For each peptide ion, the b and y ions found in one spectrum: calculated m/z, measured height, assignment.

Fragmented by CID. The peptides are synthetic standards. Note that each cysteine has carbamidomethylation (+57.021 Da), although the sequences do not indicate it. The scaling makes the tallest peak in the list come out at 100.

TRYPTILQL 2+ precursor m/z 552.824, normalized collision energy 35
• 258.156(3) "b2"
• 260.160(9) "y2"
• 310.164(1) "b5 2+"
• 366.706(1) "b6 2+"
• 373.245(10) "y3"
• 421.219(6) "b3"
• 423.248(26) "b7 2+"
• 486.329(2) "y4"
• 487.277(100) "b8 2+"
• 502.300(1) "y8 2+"
• 518.272(1) "b4"
• 587.376(1) "y5"
• 619.320(3) "b5"
• 684.429(4) "y6"
• 732.404(28) "b6"
• 845.488(25) "b7"
• 847.492(6) "y7"
• 973.547(5) "b8"

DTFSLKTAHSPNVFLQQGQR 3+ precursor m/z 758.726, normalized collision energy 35
• 217.082(1) "b2"
• 303.178(2) "y2"
• 308.662(1) "y5 2+"
• 360.199(15) "y3"
• 364.150(4) "b3"
• 365.204(2) "y6 2+"
• 397.208(2) "b7 2+"
• 451.182(7) "b4"
• 488.258(24) "y4"
• 488.272(24) "y8 2+"
• 501.256(16) "b9 2+"
• 544.772(37) "b10 2+"
• 545.294(37) "y9 2+"
• 564.266(5) "b5"
• 593.299(4) "b11 2+"
• 593.820(81) "y10 2+"
• 616.316(50) "y5"
• 637.336(31) "y11 2+"
• 650.320(19) "b12 2+"
• 699.854(36) "b13 2+"
• 705.865(16) "y12 2+"
• 729.400(54) "y6"
• 741.384(21) "y13 2+"
• 773.388(12) "b14 2+"
• 791.908(19) "y14 2+"
• 793.409(11) "b7"
• 829.930(22) "b15 2+"
• 855.955(41) "y15 2+"
• 864.446(6) "b8"
• 876.469(100) "y7"
• 893.960(16) "b16 2+"
• 912.497(19) "y16 2+"
• 956.013(32) "y17 2+"
• 957.989(14) "b17 2+"
• 975.537(23) "y8"
• 986.500(6) "b18 2+"
• 1001.505(30) "b9"
• 1029.548(17) "y18 2+"
• 1050.529(8) "b19 2+"
• 1088.537(52) "b10"
• 1089.580(37) "y9"
• 1185.590(1) "b11"
• 1186.633(37) "y10"
• 1273.665(10) "y11"
• 1299.633(1) "b12"
• 1398.701(2) "b13"
• 1410.724(1) "y12"
• 1481.761(1) "y13"
• 1545.770(1) "b14"

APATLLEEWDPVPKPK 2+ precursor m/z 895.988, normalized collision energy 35
• 341.182(2) "b4"
• 372.261(2) "y3"
• 454.266(3) "b5"
• 469.313(35) "y4"
• 548.295(6) "y9 2+"
• 567.350(6) "b6"
• 568.382(3) "y5"
• 612.817(1) "y10 2+"
• 665.434(100) "y6"
• 669.359(1) "y11 2+"
• 696.393(10) "b7"
• 725.901(3) "y12 2+"
• 774.409(1) "b14 2+"
• 776.424(9) "y13 2+"
• 780.461(16) "y7"
• 811.943(6) "y14 2+"
• 822.935(2) "b15 2+"
• 825.435(16) "b8"
• 860.469(5) "y15 2+"
• 966.541(20) "y8"
• 1011.515(11) "b9"
• 1095.583(18) "y9"
• 1126.542(75) "b10"
• 1223.594(1) "b11"
• 1224.626(27) "y10"
• 1322.663(29) "b12"
• 1337.710(19) "y11"
• 1419.715(1) "b13"
• 1450.794(5) "y12"
• 1547.810(7) "b14"
• 1551.842(2) "y13"
• 1622.879(2) "y14"
• 1644.863(1) "b15"
• 1719.932(1) "y15"

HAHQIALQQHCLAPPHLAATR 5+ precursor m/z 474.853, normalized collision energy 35
• 174.106(1) "y3 2+"
• 175.119(3) "y1"
• 209.103(4) "b2"
• 220.119(1) "b6 3+"
• 223.466(3) "y6 3+"
• 237.614(18) "b4 2+"
• 257.814(2) "b7 3+"
• 266.166(4) "y5 2+"
• 276.167(3) "y2"
• 288.168(1) "y8 3+"
• 294.156(19) "b5 2+"
• 300.500(1) "b8 3+"
• 329.675(19) "b6 2+"
• 334.696(4) "y6 2+"
• 343.186(2) "b9 3+"
• 346.162(9) "b3"
• 347.204(12) "y3"
• 383.222(8) "y7 2+"
• 386.217(5) "b7 2+"
• 388.872(8) "b10 3+"
• 402.885(4) "y11 3+"
• 418.241(39) "y4"
• 431.748(34) "y8 2+"
• 442.216(18) "b11 3+"
• 450.246(10) "b8 2+"
• 467.267(14) "y9 2+"
• 474.221(1) "b4"
• 479.910(6) "b12 3+"
• 491.258(4) "y13 3+"
• 503.590(43) "b13 3+"
• 514.275(7) "b9 2+"
• 523.809(3) "y10 2+"
• 531.325(35) "y5"
• 533.944(9) "y14 3+"
• 535.940(7) "b14 3+"
• 568.291(2) "b15 3+"
• 571.639(33) "y15 3+"
• 582.805(6) "b10 2+"
• 587.305(3) "b5"
• 595.318(100) "y16 3+"
• 603.824(15) "y11 2+"
• 613.978(10) "b16 3+"
• 633.012(16) "y17 3+"
• 651.672(2) "b17 3+"
• 658.342(1) "b6"
• 662.820(10) "b11 2+"
• 668.384(7) "y6"
• 672.354(3) "y12 2+"
• 675.351(1) "b18 3+"
• 675.699(1) "y18 3+"
• 719.362(4) "b12 2+"
• 721.385(2) "y19 3+"
• 732.713(1) "b20 3+"
• 736.383(2) "y13 2+"
• 745.064(1) "y20 3+"
• 754.881(23) "b13 2+"
• 765.437(5) "y7"
• 771.426(1) "b7"
• 800.412(1) "y14 2+"
• 803.407(3) "b14 2+"
• 851.933(4) "b15 2+"
• 862.489(5) "y8"
• 892.473(1) "y16 2+"
• 899.485(1) "b8"
• 933.526(1) "y9"
• 1027.543(1) "b9"
• 1048.042(1) "b19 2+"
• 1206.641(1) "y11"

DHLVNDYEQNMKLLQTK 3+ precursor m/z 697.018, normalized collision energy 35
• 233.126(1) "b4 2+"
• 245.155(1) "y4 2+"
• 248.160(3) "y2"
• 253.093(25) "b2"
• 290.148(1) "b5 2+"
• 366.177(27) "b3"
• 376.219(3) "y3"
• 429.193(1) "b7 2+"
• 431.265(1) "y7 2+"
• 465.246(7) "b4"
• 488.286(2) "y8 2+"
• 489.303(7) "y4"
• 493.714(1) "b8 2+"
• 552.316(5) "y9 2+"
• 557.744(1) "b9 2+"
• 579.289(3) "b5"
• 602.387(10) "y5"
• 614.765(1) "b10 2+"
• 616.837(3) "y10 2+"
• 680.285(4) "b11 2+"
• 698.369(1) "y11 2+"
• 730.482(9) "y6"
• 744.333(1) "b12 2+"
• 755.882(8) "y12 2+"
• 800.875(2) "b13 2+"
• 812.904(55) "y13 2+"
• 857.379(6) "b7"
• 857.417(6) "b14 2+"
• 861.523(5) "y7"
• 862.438(100) "y14 2+"
• 918.980(98) "y15 2+"
• 921.446(3) "b15 2+"
• 971.970(2) "b16 2+"
• 975.566(5) "y8"
• 986.421(5) "b8"
• 987.509(2) "y16 2+"
• 1103.624(3) "y9"
• 1114.480(2) "b9"
• 1228.523(1) "b10"
• 1232.667(2) "y10"
• 1359.563(1) "b11"
• 1395.730(1) "y11"
• 1487.658(1) "b12"
• 1510.757(1) "y12"
• 1624.800(1) "y13"
• 1713.827(1) "b14"

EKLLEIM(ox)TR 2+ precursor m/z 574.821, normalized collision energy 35
• 175.119(2) "y1"
• 258.145(15) "b2"
• 276.167(8) "y2"
• 307.181(1) "b5 2+"
• 333.168(1) "y5 2+"
• 371.229(40) "b3"
• 423.202(21) "y3"
• 437.241(1) "b7 2+"
• 446.252(5) "y7 2+"
• 484.313(19) "b4"
• 487.765(2) "b8 2+"
• 510.300(31) "y8 2+"
• 536.286(60) "y4"
• 613.356(10) "b5"
• 665.329(81) "y5"
• 726.440(5) "b6"
• 778.413(92) "y6"
• 873.475(5) "b7"
• 891.497(100) "y7"
• 974.523(2) "b8"
• 1019.592(1) "y8"

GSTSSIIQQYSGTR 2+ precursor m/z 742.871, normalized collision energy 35
• 246.108(1) "b3"
• 276.167(3) "y2"
• 333.140(28) "b4"
• 333.188(28) "y3"
• 420.173(54) "b5"
• 420.204(54) "y7 2+"
• 420.220(54) "y4"
• 476.746(1) "y8 2+"
• 533.257(15) "b6"
• 533.288(15) "y9 2+"
• 576.804(2) "y10 2+"
• 583.283(55) "y5"
• 620.320(4) "y11 2+"
• 646.341(20) "b7"
• 670.844(10) "y12 2+"
• 711.342(44) "y6"
• 714.360(4) "y13 2+"
• 774.399(14) "b8"
• 839.401(95) "y7"
• 902.458(26) "b9"
• 952.485(100) "y8"
• 1065.521(56) "b10"
• 1065.569(56) "y9"
• 1152.553(52) "b11"
• 1152.601(52) "y10"
• 1209.575(4) "b12"
• 1239.633(5) "y11"
• 1310.622(9) "b13"